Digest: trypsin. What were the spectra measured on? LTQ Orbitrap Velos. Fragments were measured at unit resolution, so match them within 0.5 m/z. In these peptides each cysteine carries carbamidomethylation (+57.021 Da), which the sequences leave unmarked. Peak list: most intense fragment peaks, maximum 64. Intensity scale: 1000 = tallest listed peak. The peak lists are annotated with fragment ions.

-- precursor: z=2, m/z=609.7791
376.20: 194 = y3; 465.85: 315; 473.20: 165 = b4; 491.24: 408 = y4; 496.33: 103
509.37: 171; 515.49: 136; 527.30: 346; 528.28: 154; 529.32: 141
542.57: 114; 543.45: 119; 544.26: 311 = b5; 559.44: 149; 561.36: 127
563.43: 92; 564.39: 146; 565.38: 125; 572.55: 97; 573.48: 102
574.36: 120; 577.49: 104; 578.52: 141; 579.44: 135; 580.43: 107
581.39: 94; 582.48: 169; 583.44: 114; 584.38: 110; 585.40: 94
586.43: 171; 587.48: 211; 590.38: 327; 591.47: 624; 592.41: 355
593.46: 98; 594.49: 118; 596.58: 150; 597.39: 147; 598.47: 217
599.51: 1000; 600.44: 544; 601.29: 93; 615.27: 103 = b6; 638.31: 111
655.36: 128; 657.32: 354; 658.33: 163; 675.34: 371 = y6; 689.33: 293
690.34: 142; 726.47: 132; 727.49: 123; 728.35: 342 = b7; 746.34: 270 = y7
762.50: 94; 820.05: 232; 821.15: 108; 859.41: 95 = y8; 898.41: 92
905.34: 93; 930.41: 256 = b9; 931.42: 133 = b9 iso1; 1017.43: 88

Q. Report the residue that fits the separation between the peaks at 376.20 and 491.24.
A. A residue mass of 115.03, that of aspartate (D), matches the observed gap of 115.04.

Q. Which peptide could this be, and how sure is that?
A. DDELAAIDSNR, 0.99

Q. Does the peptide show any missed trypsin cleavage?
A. Missed cleavages: none.

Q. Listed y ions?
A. y3, y4, y6, y7 and y8.